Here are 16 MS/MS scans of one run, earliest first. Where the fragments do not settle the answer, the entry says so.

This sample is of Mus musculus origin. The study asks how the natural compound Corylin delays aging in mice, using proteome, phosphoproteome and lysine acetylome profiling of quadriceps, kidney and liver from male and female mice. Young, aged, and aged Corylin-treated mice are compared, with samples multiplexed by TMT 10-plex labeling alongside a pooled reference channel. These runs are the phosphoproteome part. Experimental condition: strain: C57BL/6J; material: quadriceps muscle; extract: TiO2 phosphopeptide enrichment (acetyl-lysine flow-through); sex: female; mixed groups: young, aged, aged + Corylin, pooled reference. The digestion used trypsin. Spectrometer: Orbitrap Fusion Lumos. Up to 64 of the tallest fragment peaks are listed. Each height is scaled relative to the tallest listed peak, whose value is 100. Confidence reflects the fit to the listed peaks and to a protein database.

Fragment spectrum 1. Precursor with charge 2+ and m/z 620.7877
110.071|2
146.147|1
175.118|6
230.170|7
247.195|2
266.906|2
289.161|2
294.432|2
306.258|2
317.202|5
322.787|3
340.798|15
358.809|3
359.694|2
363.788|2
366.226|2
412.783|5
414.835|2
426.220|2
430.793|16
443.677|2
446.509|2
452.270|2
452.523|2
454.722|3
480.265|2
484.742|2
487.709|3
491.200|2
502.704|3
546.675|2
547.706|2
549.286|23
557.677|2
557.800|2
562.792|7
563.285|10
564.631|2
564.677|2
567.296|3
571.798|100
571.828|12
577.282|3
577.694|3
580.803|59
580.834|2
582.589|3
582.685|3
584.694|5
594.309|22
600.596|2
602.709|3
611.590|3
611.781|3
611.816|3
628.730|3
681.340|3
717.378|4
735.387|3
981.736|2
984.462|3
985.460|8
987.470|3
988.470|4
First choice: [+229.1629]-SYS[+79.9663]PAHNR, probability 98%
Precursor mass error: +0.6 ppm
Backbone bonds with an ion: 6 of 7
Ions assigned:
571.798: p-98^2+
549.286: b3-98
594.309: y5
230.170: cleaved tag
175.118: y1
317.202: b1
717.378: b5-98
577.282: y5-17
611.781: p-18^2+
110.071: imm H
426.220: y3
289.161: y2
480.265: b2
452.270: a2
484.742: b7-98^2+

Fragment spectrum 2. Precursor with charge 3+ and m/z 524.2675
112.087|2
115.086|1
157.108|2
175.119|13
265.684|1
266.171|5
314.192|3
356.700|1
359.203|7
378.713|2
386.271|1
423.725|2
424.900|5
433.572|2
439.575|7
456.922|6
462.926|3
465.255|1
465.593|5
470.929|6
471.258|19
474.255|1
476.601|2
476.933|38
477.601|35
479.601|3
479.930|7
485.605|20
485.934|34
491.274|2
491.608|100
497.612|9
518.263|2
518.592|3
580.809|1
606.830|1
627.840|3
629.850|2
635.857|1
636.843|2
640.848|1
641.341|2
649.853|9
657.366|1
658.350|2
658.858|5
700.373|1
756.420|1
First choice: [+229.1629]-RATS[+79.9663]EGESLRR, probability 60% or [+229.1629]-RAT[+79.9663]SEGESLRR, probability 35%
The site of the modification is ambiguous.
Ions assigned for the first candidate:
491.608: p-98^3+
175.119: y1
649.853: b10-98^2+
359.203: y6^2+
266.171: y4^2+
518.592: p-17^3+
314.192: y2-17
112.087: imm R-17
378.713: b5-98^2+
157.108: y1-18
423.725: y7^2+
518.263: p-18^3+
756.420: b5-98
386.271: b1
700.373: y6-17

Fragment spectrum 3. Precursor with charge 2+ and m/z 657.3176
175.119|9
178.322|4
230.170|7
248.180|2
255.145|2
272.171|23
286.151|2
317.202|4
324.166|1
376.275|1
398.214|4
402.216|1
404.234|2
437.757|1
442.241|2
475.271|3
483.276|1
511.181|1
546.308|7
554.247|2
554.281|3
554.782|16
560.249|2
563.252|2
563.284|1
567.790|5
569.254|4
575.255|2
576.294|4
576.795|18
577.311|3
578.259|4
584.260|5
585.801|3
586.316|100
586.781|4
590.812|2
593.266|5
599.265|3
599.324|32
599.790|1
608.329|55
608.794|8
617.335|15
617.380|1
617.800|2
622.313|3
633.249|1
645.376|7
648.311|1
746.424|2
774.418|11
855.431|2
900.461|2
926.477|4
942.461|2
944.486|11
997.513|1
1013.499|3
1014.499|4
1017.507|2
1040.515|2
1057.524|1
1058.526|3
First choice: [+229.1629]-SSAAVETS[+79.9663]PR, probability 95% or [+229.1629]-SSAAVET[+79.9663]SPR, probability 5%
The site of the modification is ambiguous.
Precursor mass error: -1.6 ppm
Backbone bonds with an ion: 8 of 9
Ions assigned for the first candidate:
608.329: p-98^2+
272.171: y2
944.486: b8-98
774.418: b6
175.119: y1
645.376: b5
230.170: cleaved tag
546.308: b4
317.202: b1
475.271: b3
404.234: b2
255.145: y2-17
442.241: y4-98
746.424: a6
617.380: a5
648.311: p-18^2+

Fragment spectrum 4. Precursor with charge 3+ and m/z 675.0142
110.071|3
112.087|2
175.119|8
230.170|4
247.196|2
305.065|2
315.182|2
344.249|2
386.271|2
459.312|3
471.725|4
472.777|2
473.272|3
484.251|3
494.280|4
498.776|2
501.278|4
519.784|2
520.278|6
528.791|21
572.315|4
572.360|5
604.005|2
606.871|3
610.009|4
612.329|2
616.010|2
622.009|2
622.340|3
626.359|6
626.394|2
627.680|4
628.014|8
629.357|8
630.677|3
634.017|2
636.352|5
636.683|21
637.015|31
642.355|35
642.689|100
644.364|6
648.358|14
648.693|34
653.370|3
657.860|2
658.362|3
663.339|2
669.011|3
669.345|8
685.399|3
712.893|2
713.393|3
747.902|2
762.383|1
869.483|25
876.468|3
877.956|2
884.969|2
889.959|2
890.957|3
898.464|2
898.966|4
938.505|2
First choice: [+229.1629]-RQDTTRS[+79.9663]PSLAPTQR, probability 98%
Precursor mass error: -0.1 ppm
Backbone bonds with an ion: 8 of 14
Ions assigned:
642.355: p-98^3+
869.483: y8
528.791: b7-98^2+
175.119: y1
669.345: p-17^3+
629.357: b3
572.315: y5
494.280: b6^2+
501.278: y4
230.170: cleaved tag
713.393: b11-98^2+ iso1
484.251: y4-17
669.011: p-18^3+
685.399: y6
938.505: y9-98
315.182: b3^2+
612.329: b3-17
712.893: b11-98^2+
386.271: b1
112.087: imm R-17

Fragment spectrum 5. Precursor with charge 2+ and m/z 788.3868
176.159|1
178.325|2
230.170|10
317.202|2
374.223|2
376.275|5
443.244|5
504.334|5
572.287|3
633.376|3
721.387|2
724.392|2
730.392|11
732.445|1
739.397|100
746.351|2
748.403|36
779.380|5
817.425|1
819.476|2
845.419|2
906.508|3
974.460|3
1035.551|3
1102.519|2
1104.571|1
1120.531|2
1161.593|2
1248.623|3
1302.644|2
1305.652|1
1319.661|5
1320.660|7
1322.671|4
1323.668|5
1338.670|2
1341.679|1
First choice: [+229.1629]-SGS[+79.9663]ESSVEQK[+229.1629], probability 99%
Precursor mass error: -0.3 ppm
Backbone bonds with an ion: 9 of 9
Ions assigned:
739.397: p-98^2+
230.170: cleaved tag
779.380: p-18^2+
376.275: y1
504.334: y2
443.244: b3-98
633.376: y3
906.508: y6
974.460: b8-98
572.287: b4-98
1035.551: y7
819.476: y5
317.202: b1
845.419: b7-98
1102.519: b9-98
1161.593: y9-98
746.351: b6-98
374.223: b2
732.445: y4
1104.571: y8-98

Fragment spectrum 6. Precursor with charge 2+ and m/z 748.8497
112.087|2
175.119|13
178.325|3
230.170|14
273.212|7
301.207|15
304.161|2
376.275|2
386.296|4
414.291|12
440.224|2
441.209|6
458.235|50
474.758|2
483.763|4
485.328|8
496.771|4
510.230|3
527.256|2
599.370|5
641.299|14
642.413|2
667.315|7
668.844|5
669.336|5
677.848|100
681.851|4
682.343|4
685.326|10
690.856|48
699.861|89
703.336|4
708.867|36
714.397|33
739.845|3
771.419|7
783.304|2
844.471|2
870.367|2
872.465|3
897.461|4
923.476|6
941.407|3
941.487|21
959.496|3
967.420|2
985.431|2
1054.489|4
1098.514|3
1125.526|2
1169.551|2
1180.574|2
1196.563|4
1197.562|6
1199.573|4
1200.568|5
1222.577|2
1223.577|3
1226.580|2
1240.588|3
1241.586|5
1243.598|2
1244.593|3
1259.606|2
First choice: [+229.1629]-ALANDGTS[+79.9663]PGER, probability 99%
Precursor mass error: -1.5 ppm
Backbone bonds with an ion: 10 of 11
Ions assigned:
699.861: p-98^2+
458.235: y4
714.397: b5
941.487: b8-98
301.207: b1
230.170: cleaved tag
175.119: y1
414.291: b2
685.326: y7-98
485.328: b3
771.419: b6
273.212: a1
441.209: y4-17
599.370: b4
386.296: a2
872.465: b7
739.845: p-18^2+
1098.514: y11-98
527.256: y5-98
985.431: y10-98
783.304: y7
844.471: a7
304.161: y2
112.087: imm R-17
440.224: y4-18

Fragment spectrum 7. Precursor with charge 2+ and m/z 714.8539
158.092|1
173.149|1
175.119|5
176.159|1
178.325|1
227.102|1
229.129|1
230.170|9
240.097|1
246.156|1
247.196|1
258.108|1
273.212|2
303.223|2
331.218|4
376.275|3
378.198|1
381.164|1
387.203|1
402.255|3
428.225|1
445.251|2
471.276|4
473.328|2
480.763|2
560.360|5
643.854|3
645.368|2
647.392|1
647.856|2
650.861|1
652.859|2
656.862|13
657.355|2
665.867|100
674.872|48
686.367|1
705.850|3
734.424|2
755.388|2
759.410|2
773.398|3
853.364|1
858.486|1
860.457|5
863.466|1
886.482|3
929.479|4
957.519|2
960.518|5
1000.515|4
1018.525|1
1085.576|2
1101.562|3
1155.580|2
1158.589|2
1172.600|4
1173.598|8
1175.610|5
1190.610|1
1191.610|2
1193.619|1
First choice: [+229.1629]-TAS[+79.9663]TNSIAQAR, probability 98%
Precursor mass error: -2.8 ppm
Backbone bonds with an ion: 8 of 10
Ions assigned:
665.867: p-98^2+
230.170: cleaved tag
175.119: y1
860.457: y8
1000.515: y10-98
471.276: b3-98
331.218: b1
929.479: y9-98
705.850: p-18^2+
402.255: b2
773.398: b6-98
886.482: b7-98
957.519: b8-98
303.223: a1
1085.576: b9-98
445.251: y4
759.410: y7
645.368: y6
229.129: y2-17
686.367: b5-98
853.364: b6-18
246.156: y2
428.225: y4-17
158.092: y1-17

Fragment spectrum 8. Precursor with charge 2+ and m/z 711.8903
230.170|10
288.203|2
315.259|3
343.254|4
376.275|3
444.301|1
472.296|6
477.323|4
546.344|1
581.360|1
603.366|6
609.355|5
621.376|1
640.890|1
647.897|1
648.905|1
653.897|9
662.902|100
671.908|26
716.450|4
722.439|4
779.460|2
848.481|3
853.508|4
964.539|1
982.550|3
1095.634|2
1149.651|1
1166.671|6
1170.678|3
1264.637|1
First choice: [+229.1629]-IEHLGS[+79.9663]TK[+229.1629], probability 99%
Precursor mass error: -1.7 ppm
Backbone bonds with an ion: 7 of 7
Ions assigned:
662.902: p-98^2+
230.170: cleaved tag
472.296: b2
603.366: y4-98
609.355: b3
722.439: b4
477.323: y2
343.254: b1
716.450: y5-98
853.508: y6-98
848.481: b6-98
376.275: y1
982.550: y7-98
315.259: a1
779.460: b5
546.344: y3-98
581.360: a3
444.301: a2

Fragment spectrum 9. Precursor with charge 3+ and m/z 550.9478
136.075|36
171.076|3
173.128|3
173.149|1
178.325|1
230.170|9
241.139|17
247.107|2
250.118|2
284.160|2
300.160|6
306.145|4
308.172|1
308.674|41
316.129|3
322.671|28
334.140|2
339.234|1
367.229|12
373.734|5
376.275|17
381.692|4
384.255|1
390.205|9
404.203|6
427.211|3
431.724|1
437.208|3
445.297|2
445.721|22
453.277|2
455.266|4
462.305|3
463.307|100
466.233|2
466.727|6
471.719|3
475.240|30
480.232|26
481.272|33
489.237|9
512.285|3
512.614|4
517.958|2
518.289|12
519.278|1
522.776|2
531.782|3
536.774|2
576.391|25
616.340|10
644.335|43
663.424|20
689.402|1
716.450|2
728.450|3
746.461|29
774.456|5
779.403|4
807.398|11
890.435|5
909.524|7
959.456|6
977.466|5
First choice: [+229.1629]-HNYYT[+79.9663]SISK[+229.1629], probability 99%
Precursor mass error: -0.3 ppm
Backbone bonds with an ion: 8 of 8
Ions assigned:
463.307: y2
644.335: b3
136.075: imm Y
481.272: b2
746.461: y5-98
322.671: b3^2+
576.391: y3
445.721: b5-98^2+
663.424: y4
241.139: b2^2+
376.275: y1
367.229: b1
518.289: p-98^3+
807.398: b4
616.340: a3
489.237: b6-98^2+
230.170: cleaved tag
909.524: y6-98
404.203: b4^2+
890.435: b5-98
977.466: b6-98
373.734: y5-98^2+
779.403: a4
455.266: y6-98^2+
453.277: a2
445.297: y2-18
339.234: a1

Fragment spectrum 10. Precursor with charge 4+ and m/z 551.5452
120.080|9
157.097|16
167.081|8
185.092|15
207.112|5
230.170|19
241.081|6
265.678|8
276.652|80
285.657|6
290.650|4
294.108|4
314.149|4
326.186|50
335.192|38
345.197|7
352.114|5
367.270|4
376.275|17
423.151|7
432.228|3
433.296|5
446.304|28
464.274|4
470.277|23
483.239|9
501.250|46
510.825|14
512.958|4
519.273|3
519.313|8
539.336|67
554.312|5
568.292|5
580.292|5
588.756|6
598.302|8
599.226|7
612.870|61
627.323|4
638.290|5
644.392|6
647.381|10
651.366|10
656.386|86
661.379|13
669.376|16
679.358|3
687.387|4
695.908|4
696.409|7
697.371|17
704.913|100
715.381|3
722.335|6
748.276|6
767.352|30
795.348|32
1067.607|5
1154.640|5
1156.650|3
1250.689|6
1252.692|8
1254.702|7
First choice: [+229.1629]-DSS[+79.9663]PVPSFGEGTK[+229.1629]K[+229.1629], probability 98%
Precursor mass error: -1.1 ppm
Backbone bonds with an ion: 11 of 13
Ions assigned:
704.913: y9^2+
656.386: y8^2+
539.336: y6^2+
612.870: y7^2+
501.250: b3-98
795.348: b5
767.352: a5
446.304: y4^2+
470.277: y9^3+
230.170: cleaved tag
697.371: b5-98
376.275: y1
157.097: PS-28 internal
185.092: PS internal
510.825: y5^2+
647.381: y8-18^2+
120.080: imm F
167.081: PS-18 internal
598.302: b4-98
345.197: b1
599.226: b3
696.409: y9-18^2+ iso1
695.908: y9-18^2+
367.270: y2^2+
432.228: b2

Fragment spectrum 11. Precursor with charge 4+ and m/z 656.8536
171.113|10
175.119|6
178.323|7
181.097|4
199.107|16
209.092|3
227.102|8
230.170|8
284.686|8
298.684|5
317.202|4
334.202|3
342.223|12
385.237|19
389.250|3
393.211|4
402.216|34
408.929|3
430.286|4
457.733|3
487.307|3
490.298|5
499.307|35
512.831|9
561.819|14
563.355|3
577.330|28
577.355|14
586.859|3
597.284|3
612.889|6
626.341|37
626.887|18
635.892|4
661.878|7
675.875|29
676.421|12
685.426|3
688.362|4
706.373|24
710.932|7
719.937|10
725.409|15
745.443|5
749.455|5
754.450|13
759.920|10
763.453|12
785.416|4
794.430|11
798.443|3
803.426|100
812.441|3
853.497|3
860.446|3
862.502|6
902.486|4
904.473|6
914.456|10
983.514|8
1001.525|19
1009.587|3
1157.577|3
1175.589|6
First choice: [+229.1629]-SLS[+79.9663]PAK[+229.1629]EVVSSPTPESTTLR, probability 99%
Precursor mass error: -0.9 ppm
Backbone bonds with an ion: 15 of 19
Ions assigned:
803.426: y7
626.341: b7^2+
499.307: b3-98
402.216: y7^2+
675.875: b8^2+
577.330: y5
706.373: y6
1001.525: y9
626.887: b8-98^2+
199.107: PT internal
725.409: b9^2+
561.819: b6^2+
577.355: b7-98^2+
676.421: b9-98^2+
763.453: b11-98^2+
171.113: PT-28 internal
759.920: b10-18^2+
719.937: b10-98^2+
512.831: b6-98^2+
227.102: PE internal
230.170: cleaved tag
983.514: y9-18
904.473: y8
175.119: y1
862.502: b13-98^2+
1175.589: y11
490.298: y4
430.286: b2
317.202: b1
785.416: y7-18
688.362: y6-18
181.097: PT-18 internal
393.211: y7-18^2+
902.486: b13-18^2+
812.441: b11^2+
597.284: b3
1157.577: y11-18
209.092: PE-18 internal
487.307: K[+229.1629]E internal
389.250: y3

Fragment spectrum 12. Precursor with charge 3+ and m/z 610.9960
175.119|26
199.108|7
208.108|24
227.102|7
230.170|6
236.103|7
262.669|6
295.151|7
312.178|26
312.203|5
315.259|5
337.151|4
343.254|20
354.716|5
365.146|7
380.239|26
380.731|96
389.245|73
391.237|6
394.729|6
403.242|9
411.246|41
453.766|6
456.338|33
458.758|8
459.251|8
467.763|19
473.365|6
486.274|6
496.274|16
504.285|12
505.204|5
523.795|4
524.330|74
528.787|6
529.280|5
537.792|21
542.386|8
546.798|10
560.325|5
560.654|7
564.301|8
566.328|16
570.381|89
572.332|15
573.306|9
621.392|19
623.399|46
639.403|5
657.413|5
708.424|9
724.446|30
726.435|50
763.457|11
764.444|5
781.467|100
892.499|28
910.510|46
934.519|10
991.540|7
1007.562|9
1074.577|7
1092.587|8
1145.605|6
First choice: [+229.1629]-LLNSS[+79.9663]PEGTVLVHR, probability 98%
Precursor mass error: +3.2 ppm
Backbone bonds with an ion: 13 of 13
Ions assigned:
781.467: y7
570.381: b3
524.330: y4
726.435: b5-98
623.399: y5
910.510: y8
411.246: y3
456.338: b2
724.446: y6
892.499: y8-18
312.178: y2
175.119: y1
343.254: b1
504.285: y9^2+
763.457: y7-18
1007.562: y9
542.386: a3
295.151: y2-17
199.108: PE-28 internal
227.102: PE internal
230.170: cleaved tag
391.237: y7^2+
262.669: y4^2+
657.413: b4
312.203: y5^2+
639.403: b4-18
315.259: a1
764.444: y7-17

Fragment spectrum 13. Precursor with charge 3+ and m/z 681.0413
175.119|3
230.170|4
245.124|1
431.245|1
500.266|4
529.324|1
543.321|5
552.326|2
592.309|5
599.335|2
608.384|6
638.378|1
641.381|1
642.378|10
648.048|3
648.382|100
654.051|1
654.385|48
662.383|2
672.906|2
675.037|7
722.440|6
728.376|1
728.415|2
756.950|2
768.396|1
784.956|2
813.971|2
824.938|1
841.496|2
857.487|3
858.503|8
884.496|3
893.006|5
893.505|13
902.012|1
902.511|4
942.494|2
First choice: [+229.1629]-SNS[+79.9663]VEK[+229.1629]PVSSLLSR, probability 99%
Precursor mass error: -0.1 ppm
Backbone bonds with an ion: 7 of 13
Ions assigned:
648.382: p-98^3+
858.503: y8
675.037: p-18^3+
608.384: y9^2+
722.440: y11^2+
592.309: b6^2+
543.321: b6-98^2+
230.170: cleaved tag
500.266: b3-98
175.119: y1
672.906: y10^2+
756.950: y12-98^2+
784.956: b11-98^2+
841.496: b12-98^2+
728.415: b10-98^2+
813.971: y13-98^2+
599.335: b4-98
662.383: y6
768.396: b10-18^2+
824.938: b11-18^2+
431.245: b2
245.124: y2-17
641.381: b8-98^2+
728.376: b5-98

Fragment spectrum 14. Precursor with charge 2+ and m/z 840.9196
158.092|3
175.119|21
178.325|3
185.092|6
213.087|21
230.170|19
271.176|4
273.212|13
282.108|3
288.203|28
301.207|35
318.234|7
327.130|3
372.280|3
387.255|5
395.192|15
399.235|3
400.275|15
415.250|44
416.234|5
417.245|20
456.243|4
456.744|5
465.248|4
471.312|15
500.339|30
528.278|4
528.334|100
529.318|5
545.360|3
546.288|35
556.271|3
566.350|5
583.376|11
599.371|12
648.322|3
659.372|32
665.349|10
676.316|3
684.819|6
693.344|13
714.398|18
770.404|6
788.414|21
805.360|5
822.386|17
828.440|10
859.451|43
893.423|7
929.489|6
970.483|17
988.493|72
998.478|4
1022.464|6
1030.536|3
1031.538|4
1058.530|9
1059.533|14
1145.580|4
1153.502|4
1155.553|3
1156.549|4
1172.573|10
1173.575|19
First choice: [+229.1629]-ANPEFAEAFYHR, probability 80% or [+229.1629]-ANPFEAEAFYHR, probability 20%
Two adjacent residues could be the other way round.
Ions assigned for the first candidate:
988.493: b7
415.250: b2
859.451: b6
301.207: b1
788.414: b5
175.119: y1
230.170: cleaved tag
970.483: b7-18
822.386: y6
1059.533: b8
693.344: y5
273.212: a1
893.423: y7
770.404: b5-18
805.360: y6-17
387.255: a2
1031.538: a8
158.092: y1-17
676.316: y5-17

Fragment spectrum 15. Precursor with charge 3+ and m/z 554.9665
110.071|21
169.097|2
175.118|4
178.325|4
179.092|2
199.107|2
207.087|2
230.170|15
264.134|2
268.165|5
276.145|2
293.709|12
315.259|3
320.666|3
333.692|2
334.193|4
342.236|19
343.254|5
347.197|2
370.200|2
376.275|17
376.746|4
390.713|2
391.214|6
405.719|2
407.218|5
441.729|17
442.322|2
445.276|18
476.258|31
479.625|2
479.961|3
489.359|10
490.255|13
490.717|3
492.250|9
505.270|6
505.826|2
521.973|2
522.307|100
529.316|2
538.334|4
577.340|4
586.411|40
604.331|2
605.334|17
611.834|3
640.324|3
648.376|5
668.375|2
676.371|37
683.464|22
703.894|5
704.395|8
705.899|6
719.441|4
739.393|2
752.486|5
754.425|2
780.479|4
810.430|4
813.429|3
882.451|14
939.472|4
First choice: [+229.1629]-IC[+45.9877]LAHS[+79.9663]PPLK[+229.1629], probability 99%
Precursor mass error: -1.6 ppm
Backbone bonds with an ion: 9 of 9
Ions assigned:
522.307: p-98^3+
586.411: y3
676.371: b4
683.464: y4
110.071: imm H
342.236: y4^2+
445.276: y6-98^2+
441.729: b6-98^2+
605.334: b3
376.275: y1
230.170: cleaved tag
882.451: b6-98
490.255: b7-98^2+
293.709: y3^2+
489.359: y2
492.250: b2
407.218: b5^2+
648.376: a4
343.254: b1
752.486: y5-98
577.340: a3
376.746: y5-98^2+
611.834: y9-98^2+
490.717: b6^2+
813.429: b5
315.259: a1

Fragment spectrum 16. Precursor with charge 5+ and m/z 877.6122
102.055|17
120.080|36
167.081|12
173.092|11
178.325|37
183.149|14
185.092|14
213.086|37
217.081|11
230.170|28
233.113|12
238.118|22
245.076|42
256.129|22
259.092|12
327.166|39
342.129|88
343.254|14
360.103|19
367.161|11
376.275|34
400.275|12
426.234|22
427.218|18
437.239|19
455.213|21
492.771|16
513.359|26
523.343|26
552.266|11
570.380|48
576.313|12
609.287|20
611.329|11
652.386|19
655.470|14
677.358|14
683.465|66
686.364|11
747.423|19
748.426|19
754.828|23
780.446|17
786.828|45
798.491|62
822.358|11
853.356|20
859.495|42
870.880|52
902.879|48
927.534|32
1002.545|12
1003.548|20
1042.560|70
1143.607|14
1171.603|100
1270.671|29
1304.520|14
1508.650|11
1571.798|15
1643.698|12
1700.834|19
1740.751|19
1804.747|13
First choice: [+229.1629]-LGLGIDEDEVTAEEPSAAVPDEIPPLEGDEDASRM[+15.9949]EEVD, probability 90%
Precursor mass error: +1.9 ppm
Backbone bonds with an ion: 14 of 38
Ions assigned:
1171.603: b9
342.129: PDE internal
1042.560: b8
683.465: b5
798.491: b6
870.880: y16-64^2+
902.879: y16^2+
570.380: b4
327.166: PSAA internal
927.534: b7
1270.671: b10
230.170: cleaved tag
513.359: b3
238.118: PSA-18 internal
256.129: PSA internal
426.234: PSAAV internal
455.213: PDEI internal
609.287: PPLEGD internal
360.103: DED internal
437.239: EIPP internal
1740.751: y16-64
1700.834: b14
102.055: imm E
1571.798: b13
655.470: a5
343.254: b1
1143.607: a9
1304.520: y12-64
1804.747: y16
400.275: b2
233.113: y2
1643.698: y15-64
552.266: PDEIP internal